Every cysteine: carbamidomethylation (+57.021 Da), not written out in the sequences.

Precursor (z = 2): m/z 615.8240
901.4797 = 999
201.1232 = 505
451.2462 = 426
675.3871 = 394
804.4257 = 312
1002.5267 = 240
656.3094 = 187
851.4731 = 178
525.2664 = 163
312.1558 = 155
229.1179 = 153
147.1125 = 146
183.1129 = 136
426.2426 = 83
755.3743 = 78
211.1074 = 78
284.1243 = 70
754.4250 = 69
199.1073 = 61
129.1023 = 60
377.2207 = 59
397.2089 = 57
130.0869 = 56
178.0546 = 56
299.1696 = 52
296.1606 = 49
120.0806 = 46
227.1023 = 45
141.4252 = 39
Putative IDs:
1. EVTPEGLQMVK: 99%
Modified residues: none; Chemical formula: C53H91N13O18S; Precursor mass error: +0.7 ppm; Intensity explained: 85%; Bonds covered: 6 of 10; Protein's organism: Homo sapiens; Order not fixed by the main ion series: E1-V2, G6-Q8, M9-V10
Peaks accounted for: y1-H2O = 129.10, y1-NH3 = 130.09, y1 = 147.11, int(TP) = 199.11, a2 = 201.12, b2-H2O = 211.11, int(PE) = 227.10, b2 = 229.12, int(PEG) = 284.12, int(GLQ) = 299.17, b3-H2O = 312.16, y3 = 377.22, int(PEGL) = 397.21, y8++ = 451.25, int(PEGLQ) = 525.27, int(PEGLQM) = 656.31, y6 = 675.39, y7 = 804.43, y8 = 901.48, y9 = 1002.53

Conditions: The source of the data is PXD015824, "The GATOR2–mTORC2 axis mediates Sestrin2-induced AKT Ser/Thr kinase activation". The biological material was derived from Homo sapiens. Conditions of this sample: strain: HepG2; material: cell lysate; extract: anti-Flag pull-down; time: 24 h after adenovirus. The peptides come from proteins digested with trypsin. Acquisition details: instrument Orbitrap Fusion, fragmentation HCD.